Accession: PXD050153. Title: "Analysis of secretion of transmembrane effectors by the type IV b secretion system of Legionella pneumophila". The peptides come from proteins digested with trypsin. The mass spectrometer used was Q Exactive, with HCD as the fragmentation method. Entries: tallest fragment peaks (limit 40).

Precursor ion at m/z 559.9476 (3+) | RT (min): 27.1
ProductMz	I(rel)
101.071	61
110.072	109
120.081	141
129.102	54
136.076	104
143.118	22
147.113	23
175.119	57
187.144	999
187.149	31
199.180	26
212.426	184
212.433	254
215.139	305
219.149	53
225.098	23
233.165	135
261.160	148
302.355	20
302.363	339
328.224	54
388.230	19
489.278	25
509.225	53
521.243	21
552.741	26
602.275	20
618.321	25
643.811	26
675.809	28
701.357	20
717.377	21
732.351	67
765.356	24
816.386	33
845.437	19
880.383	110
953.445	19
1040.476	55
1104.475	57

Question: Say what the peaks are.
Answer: a2 187.144, b2 215.139, int LF 261.160, immonium F 120.081, int LF-CO 233.165, y7 880.383, immonium H 110.072, y12²⁺ 732.351, y1 175.119, y9 1104.475, y9-CH4SO 1040.476, b3 328.224, y8²⁺ 509.225, y7-CH4SO 816.386, y11²⁺ 675.809, y11-CH4SO²⁺ 643.811, y9²⁺ 552.741, y4 489.278, y5 618.321, y6 765.356, int SH 225.098, y6-CH4SO 701.357, y10²⁺ 602.275, y3 388.230, y8-CH4SO 953.445

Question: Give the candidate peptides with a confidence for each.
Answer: TLLFVSHDM(+15.99)ETVNR (confidence 0.99)

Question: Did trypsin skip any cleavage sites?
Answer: The peptide contains none.

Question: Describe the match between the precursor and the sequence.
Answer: Expected m/z 559.9470; deviation +1.1 ppm.

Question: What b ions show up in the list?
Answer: b2 and b3.

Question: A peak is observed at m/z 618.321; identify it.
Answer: mz=618.321; ion=y5; description=the last 5 residues (ETVNR), charge 1+